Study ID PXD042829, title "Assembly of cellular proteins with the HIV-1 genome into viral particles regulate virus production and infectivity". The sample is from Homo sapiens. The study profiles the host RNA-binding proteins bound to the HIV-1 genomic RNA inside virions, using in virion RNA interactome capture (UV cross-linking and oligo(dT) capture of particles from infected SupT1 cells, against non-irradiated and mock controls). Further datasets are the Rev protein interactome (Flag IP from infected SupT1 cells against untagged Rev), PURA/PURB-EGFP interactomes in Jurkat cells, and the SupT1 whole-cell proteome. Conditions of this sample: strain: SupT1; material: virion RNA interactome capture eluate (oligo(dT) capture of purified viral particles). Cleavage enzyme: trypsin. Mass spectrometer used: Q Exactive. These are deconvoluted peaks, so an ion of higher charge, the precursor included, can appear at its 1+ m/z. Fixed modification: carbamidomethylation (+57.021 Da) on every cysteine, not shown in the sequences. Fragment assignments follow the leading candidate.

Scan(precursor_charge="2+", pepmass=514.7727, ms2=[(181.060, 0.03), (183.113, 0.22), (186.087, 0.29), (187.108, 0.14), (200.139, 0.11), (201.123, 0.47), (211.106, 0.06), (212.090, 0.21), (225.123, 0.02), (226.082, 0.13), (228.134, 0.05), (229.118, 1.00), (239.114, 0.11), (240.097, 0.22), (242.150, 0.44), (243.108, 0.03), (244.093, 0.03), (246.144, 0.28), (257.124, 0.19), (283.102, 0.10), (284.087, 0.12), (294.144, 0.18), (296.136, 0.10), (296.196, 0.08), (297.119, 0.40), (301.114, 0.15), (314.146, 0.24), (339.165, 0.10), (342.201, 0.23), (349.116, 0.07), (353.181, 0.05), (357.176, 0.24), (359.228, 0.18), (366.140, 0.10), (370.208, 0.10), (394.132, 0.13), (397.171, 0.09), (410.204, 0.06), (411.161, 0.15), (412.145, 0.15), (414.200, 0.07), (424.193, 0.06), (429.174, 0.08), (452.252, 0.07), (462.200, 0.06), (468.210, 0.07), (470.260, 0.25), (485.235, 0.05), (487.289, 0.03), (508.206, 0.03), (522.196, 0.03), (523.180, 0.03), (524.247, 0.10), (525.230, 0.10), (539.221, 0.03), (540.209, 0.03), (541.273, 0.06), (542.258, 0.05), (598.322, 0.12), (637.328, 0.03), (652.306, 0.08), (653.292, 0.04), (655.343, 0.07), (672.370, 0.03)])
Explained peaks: y2 (246.144), b2 (229.118), b3 (342.201), b4 (470.260), b5 (598.322), b6 (655.343), y2-H2O (228.134), y3-NH3 (357.176), y4-NH3 (414.200), y5-NH3 (542.258), b2-H2O (211.106), b4-H2O (452.252), b6-H2O (637.328), a2 (201.123), QQG internal (314.146), LQQ internal (370.208), DLQQ internal (485.235)
Best hit: LDLQQGQNL - 99%
Elemental formula: C43H73N13O16 | Error: +1.0 ppm | Share of listed intensity explained: 39% | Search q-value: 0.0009 | From protein: Helicase MOV-10 (MOV10, Q9HCE1) | Residues: 953-961 | Termini: one end was not made by the enzyme